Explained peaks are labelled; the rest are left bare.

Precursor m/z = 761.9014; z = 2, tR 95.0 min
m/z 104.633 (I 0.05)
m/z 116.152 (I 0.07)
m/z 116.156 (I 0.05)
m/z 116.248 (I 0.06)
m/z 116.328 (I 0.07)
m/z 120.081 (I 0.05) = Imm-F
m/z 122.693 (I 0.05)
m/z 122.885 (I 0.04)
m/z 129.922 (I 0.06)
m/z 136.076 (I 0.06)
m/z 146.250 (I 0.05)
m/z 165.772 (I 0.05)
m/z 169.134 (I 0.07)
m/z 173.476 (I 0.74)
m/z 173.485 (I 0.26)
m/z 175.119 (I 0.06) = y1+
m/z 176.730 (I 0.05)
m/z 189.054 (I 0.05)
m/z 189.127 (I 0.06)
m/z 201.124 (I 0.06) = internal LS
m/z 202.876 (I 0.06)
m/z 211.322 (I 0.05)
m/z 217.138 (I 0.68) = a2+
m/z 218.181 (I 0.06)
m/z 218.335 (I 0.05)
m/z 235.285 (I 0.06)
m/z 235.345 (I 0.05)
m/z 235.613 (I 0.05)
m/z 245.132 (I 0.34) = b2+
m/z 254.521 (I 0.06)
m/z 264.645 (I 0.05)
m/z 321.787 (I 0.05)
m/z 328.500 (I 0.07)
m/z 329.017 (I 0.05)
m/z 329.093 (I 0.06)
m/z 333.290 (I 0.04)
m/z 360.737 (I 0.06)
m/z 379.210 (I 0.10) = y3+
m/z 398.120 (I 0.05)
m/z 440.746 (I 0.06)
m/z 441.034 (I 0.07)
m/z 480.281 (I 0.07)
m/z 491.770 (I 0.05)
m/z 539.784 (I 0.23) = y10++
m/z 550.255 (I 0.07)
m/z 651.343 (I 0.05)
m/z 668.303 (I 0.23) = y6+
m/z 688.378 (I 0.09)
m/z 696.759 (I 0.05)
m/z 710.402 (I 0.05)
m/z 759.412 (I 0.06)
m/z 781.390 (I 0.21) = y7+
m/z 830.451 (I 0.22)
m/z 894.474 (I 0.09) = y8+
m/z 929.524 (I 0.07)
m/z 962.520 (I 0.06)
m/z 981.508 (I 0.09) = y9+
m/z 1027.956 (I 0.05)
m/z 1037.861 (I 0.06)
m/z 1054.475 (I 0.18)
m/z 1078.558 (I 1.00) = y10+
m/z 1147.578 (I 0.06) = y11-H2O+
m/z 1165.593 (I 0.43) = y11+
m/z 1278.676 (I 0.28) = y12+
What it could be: {"MILSPSLLSSDFGR": "99%"}
Modifications: none
Chemical formula: C67H111N17O21S
Calculated monoisotopic mass: 1521.7861 Da
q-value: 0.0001
Species: Nitratidesulfovibrio vulgaris
Neutral mass: 1521.788 Da
Order not shown by the fragments: M1-I2, S9-D11, F12-G13

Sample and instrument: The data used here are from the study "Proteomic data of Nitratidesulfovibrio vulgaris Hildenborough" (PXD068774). Sample: Nitratidesulfovibrio vulgaris str. Hildenborough. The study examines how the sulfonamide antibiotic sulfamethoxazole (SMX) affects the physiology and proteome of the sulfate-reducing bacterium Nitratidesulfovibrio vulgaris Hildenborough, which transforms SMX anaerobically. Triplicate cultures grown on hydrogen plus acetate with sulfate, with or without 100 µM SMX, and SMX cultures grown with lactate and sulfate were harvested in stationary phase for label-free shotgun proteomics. Cell pellets freeze-thaw lysed, deoxycholate, DTT/IAA, in-solution trypsin digestion, BSA spike, C18 ziptip desalting; nanoLC C18 120-min gradient, Orbitrap Fusion positive mode, CID MS2 in ion trap, label-free. Proteins were proteolysed with trypsin. Fragment spectra were generated by HCD and measured on Orbitrap Fusion.